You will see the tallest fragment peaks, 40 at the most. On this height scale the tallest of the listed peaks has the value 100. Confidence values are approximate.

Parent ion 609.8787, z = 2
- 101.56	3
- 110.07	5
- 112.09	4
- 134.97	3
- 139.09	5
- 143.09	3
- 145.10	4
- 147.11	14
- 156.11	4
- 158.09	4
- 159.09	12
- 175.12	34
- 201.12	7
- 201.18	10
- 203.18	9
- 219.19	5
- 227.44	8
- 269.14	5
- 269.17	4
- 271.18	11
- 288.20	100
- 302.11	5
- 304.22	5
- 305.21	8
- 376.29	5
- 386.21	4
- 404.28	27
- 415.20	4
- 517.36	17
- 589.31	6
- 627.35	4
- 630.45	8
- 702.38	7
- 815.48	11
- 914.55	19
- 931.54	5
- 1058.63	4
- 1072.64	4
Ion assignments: y1 (175.12), y2 (288.20), y4 (589.31), y6 (815.48), b1 (404.28), b2 (517.36), b3 (630.45), y1-NH3 (158.09), y2-NH3 (271.18), y3-NH3 (386.21), a1 (376.29), int WD (302.11), int IWD (415.20), immonium R-NH3 (112.09), immonium W (159.09), cleaved tag (305.21)
Call: (+304.21)-VLIWDIR 95%
Monoisotopic mass: 1217.7439 Da
Precursor mass error: -0.9 ppm
Share of listed intensity explained: 66%
Backbone bonds with an ion: 5 of 6
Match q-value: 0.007
Precursor neutral mass: 1217.743 Da

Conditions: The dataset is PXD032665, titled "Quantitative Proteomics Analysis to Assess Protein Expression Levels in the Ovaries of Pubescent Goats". This one is from Capra hircus. Conditions of this sample: strain: Anhui white goat; material: ovary; itraq mix: prepubertal and pubertal ovaries. Enzymatic digestion was performed using trypsin. Note that the instrument was Q Exactive HF.